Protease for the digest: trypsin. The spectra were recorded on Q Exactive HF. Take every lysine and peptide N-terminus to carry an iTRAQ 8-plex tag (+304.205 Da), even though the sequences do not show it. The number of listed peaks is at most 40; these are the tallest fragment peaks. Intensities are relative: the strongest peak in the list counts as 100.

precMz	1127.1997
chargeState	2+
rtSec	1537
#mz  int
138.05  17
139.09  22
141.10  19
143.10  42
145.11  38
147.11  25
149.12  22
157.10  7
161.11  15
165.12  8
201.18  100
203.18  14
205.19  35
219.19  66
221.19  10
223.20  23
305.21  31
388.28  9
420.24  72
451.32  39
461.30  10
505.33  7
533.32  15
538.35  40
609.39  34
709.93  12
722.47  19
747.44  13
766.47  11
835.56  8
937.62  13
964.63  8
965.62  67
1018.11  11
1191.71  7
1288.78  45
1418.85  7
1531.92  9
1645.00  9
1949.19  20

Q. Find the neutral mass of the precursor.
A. The calculation (m/z − 1.00728) × 2 returns 2252.385 Da.

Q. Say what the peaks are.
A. y1 at 451.32, y2 at 538.35, y3 at 609.39, y4 at 722.47, y5 at 835.56, y9 at 1288.78, b1 at 420.24, b2 at 533.32, b3 at 965.62, b5 at 1191.71, b7 at 1418.85, b7++ at 709.93, b8 at 1531.92, b8++ at 766.47, b9 at 1645.00, a2 at 505.33, a3 at 937.62, cleaved tag at 305.21

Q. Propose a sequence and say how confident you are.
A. DLKPENLLLASK
Est. probability: 0.99

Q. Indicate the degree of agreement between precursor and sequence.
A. Since the calculated m/z is 1127.2009, the error works out to -1.0 ppm.

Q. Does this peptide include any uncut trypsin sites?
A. There are none.